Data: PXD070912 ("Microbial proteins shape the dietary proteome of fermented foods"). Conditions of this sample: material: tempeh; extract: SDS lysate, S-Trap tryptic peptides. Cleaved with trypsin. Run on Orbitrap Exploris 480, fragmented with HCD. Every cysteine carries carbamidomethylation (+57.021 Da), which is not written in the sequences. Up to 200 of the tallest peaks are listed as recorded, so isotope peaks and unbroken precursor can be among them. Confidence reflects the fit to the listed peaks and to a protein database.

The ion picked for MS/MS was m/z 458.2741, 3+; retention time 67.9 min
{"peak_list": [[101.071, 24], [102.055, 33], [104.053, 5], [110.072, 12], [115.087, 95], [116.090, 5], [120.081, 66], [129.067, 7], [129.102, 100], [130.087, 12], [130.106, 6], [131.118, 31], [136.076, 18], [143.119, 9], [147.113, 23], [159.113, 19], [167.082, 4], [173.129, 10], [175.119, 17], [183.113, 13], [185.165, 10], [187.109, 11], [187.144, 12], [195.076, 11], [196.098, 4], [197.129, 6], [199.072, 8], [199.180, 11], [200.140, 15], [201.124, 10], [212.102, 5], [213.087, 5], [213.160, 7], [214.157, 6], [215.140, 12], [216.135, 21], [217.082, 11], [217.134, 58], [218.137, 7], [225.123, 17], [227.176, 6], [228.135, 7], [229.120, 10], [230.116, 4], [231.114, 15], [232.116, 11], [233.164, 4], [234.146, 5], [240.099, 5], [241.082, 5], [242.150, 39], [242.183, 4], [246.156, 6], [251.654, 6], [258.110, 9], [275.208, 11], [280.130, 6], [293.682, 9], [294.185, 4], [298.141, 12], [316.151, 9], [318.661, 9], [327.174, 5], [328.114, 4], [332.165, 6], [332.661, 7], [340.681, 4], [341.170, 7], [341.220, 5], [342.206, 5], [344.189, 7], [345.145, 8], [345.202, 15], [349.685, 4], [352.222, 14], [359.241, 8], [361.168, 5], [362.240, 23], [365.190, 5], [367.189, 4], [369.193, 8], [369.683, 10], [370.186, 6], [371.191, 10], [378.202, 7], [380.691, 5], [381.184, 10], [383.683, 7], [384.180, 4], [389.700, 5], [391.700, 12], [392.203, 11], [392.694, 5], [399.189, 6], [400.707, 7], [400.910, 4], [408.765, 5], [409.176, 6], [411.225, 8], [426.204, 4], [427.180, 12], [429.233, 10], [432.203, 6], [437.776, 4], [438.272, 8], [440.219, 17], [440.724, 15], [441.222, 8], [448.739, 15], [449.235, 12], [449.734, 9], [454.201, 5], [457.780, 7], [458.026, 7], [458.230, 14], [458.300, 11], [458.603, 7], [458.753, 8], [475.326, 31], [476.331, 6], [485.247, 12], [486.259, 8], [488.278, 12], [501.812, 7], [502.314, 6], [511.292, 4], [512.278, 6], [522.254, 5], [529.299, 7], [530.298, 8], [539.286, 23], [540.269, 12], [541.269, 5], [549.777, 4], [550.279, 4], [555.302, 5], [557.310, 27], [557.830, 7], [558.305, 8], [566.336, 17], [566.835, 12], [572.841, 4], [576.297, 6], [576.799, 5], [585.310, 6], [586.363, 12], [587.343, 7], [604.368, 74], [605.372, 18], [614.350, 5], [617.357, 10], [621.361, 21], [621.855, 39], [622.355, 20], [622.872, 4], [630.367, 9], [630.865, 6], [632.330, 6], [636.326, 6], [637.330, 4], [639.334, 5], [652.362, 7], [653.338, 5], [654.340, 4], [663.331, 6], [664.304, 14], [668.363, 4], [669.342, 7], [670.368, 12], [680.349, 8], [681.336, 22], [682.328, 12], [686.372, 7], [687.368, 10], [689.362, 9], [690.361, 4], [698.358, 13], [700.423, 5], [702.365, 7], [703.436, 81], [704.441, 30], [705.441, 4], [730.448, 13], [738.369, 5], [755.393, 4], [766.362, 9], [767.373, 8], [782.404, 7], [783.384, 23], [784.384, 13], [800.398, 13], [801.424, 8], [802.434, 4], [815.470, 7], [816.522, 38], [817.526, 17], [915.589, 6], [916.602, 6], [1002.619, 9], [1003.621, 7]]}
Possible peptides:
* LQESVIVEISKK (confident, 99%)
PTMs: none
Formula: C61H109N15O20
Calculated mass: 1371.7973 Da
Mass error: +2.3 ppm
Cleavages seen: 11 of 11
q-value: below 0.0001
Precursor neutral mass: 1371.800 Da
Order not fixed by the main ion series: none
Interpreted peaks: 101.071 = imm. Q; 102.055 = imm. E; 129.102 = y(1)-H2O; 130.087 = y(1)-NH3; 130.106 = y(1)-H2O isotope; 147.113 = y(1); 214.157 = a(2); 225.123 = b(2)-NH3; 242.150 = b(2); 275.208 = y(2); 293.682 = y(5)-H2O++; 294.185 = y(5)-H2O++ isotope; 298.141 = ESV-H2O internal; 316.151 = ESV internal; 342.206 = IVE internal; 352.222 = y(6)++; 362.240 = y(3); 371.191 = b(3); 408.765 = y(7)++; 429.233 = ESVI internal; 440.219 = b(4)-H2O; 441.222 = b(4)-H2O isotope; 475.326 = y(4); 476.331 = y(4) isotope; 501.812 = y(9)++; 502.314 = y(9)++ isotope; 539.286 = b(5)-H2O; 540.269 = b(5)-NH3; 541.269 = b(5)-NH3 isotope; 566.336 = y(10)++; 566.835 = y(10)++ isotope; 586.363 = y(5)-H2O; 587.343 = y(5)-NH3; 604.368 = y(5); 605.372 = y(5) isotope; 621.361 = y(11)-H2O++; 621.855 = y(11)-NH3++; 622.355 = y(11)-NH3++ isotope; 630.367 = y(11)++; 630.865 = y(11)++ isotope; 652.362 = b(6)-H2O; 703.436 = y(6); 704.441 = y(6) isotope; 705.441 = y(6) 2nd isotope; 816.522 = y(7); 817.526 = y(7) isotope; 915.589 = y(8); 1002.619 = y(9); 1003.621 = y(9) isotope